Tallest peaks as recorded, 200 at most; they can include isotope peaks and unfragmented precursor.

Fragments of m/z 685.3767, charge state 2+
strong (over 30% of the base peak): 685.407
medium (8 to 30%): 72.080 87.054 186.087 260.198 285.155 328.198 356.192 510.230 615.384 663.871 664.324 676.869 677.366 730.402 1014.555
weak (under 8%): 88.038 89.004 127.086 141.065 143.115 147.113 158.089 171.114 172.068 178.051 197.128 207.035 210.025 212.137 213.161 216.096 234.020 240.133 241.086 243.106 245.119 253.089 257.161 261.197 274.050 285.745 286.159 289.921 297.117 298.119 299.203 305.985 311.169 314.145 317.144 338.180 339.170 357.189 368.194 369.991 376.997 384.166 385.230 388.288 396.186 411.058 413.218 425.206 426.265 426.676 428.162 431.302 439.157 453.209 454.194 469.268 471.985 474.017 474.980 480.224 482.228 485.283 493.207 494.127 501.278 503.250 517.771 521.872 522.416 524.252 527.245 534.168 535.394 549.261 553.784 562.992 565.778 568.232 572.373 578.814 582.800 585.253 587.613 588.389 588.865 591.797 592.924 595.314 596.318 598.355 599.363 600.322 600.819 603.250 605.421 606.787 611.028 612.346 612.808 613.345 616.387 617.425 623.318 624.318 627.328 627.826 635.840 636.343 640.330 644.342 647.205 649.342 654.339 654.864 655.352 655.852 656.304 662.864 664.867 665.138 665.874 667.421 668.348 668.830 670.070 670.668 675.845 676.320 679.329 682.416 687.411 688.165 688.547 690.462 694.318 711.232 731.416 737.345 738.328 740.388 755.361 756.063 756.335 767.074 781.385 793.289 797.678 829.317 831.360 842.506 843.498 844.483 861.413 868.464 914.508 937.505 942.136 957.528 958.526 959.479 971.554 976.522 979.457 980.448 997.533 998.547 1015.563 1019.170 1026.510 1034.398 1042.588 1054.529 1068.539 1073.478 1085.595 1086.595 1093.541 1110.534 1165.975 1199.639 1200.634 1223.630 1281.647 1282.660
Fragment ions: y1 147.11, y2 260.20, y3 431.30, y5 615.38, y6 730.40, y7 843.50, y8 957.53, y9 1014.56, y10 1085.60, y11 1199.64, y11++ 600.32, y12++ 635.84, b2 171.11, b3 285.16, b4 356.19, b5 413.22, b7 640.33, b8 755.36, b11 1110.53, b12 1223.63, y5-NH3 598.36, y6-NH3++ 357.19, y9-NH3 997.53, y11-NH3++ 591.80, y12-NH3++ 627.33, b4-H2O 338.18, b4-NH3 339.17, b5-NH3 396.19, b6-NH3 510.23, b7-NH3 623.32, b8-H2O 737.35, b8-NH3 738.33, b11-NH3 1093.54, a2 143.12, a3 257.16, a4 328.20, a7 612.35, prec-NH3++ 676.87, internal AN 186.09, internal NAG 243.11, internal ANAG 314.15, imm(V) 72.08, imm(N) 87.05, imm(D) 88.04, b3 isotope 286.16, y11++ isotope 600.82, y5 isotope 616.39, y12-NH3++ isotope 627.83, y12++ isotope 636.34, prec-NH3++ isotope 677.37, y8 isotope 958.53, y9 isotope 1015.56, y10 isotope 1086.60, y11 isotope 1200.63
Peptide: VANAGNLDPSK[+43.0058]IK, probable
Mods: carbamylation on K11; Formula: C58H100N18O20; Monoisotopic mass: 1368.7361 Da; Precursor error: +2.0 ppm; Explained intensity: 44%; Cleavages seen: 11 of 12

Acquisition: Organism(s): Haloferax mediterranei ATCC 33500. Sample details: strain: R-4 (ATCC 33500); material: membrane fraction (detergent micelles); genotype: wild type; treatment: anaerobic with 50 mM nitrate (denitrifying); time: 6 days anaerobic incubation; medium: 20% salt water with 0.5% yeast extract; extract: Triton X-100 solubilised membrane proteins; method: reversed-phase peptide LC, positive ESI QTOF, Auto MS/MS. The protease used was trypsin. Fragmented using CID.